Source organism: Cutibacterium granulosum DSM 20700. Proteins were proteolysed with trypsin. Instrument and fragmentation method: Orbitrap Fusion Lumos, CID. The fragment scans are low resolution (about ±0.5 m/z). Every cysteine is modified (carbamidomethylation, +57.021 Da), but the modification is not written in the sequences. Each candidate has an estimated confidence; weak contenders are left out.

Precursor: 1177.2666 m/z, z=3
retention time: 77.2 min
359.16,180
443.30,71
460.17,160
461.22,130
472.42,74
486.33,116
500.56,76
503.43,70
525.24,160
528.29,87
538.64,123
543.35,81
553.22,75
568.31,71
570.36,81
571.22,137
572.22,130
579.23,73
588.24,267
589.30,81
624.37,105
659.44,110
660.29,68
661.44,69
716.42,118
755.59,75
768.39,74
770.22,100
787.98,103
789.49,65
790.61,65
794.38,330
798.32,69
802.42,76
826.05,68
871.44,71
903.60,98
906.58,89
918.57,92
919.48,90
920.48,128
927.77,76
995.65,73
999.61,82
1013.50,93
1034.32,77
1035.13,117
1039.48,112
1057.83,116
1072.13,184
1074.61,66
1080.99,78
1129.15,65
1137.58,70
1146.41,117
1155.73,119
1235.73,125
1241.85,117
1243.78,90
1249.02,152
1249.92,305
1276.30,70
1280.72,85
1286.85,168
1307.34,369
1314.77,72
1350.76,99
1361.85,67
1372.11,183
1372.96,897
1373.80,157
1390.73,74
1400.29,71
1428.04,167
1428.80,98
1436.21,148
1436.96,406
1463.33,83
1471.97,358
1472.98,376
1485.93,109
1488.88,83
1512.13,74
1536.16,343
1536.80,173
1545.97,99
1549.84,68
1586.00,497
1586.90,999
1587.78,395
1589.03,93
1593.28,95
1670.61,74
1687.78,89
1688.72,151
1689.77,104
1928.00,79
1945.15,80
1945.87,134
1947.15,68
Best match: NMITGAAQMDGAILVVAATDGPMPQ[Deamidated]THEHVLLAR (60%); else another sequence or form (40%)
Measured neutral mass: 3528.778 Da
Marked peaks: 359.16 -> y3 or b3, 460.17 -> b4, 472.42 -> y4, 571.22 -> b6-17 or y5, 588.24 -> b6, 589.30 -> b6 13C, 770.22 -> b8-17, 790.61 -> y22^3+, 794.38 -> y14^2+, 871.44 -> y25^3+, 1013.50 -> y19-18^2+, 1057.83 -> b31^3+ or y31^3+, 1072.13 -> y20^2+, 1249.02 -> y24^2+, 1372.11 -> y26^2+, 1436.21 -> y27^2+, 1471.97 -> y28^2+, 1536.16 -> y30^2+, 1586.00 -> b31^2+ or y31^2+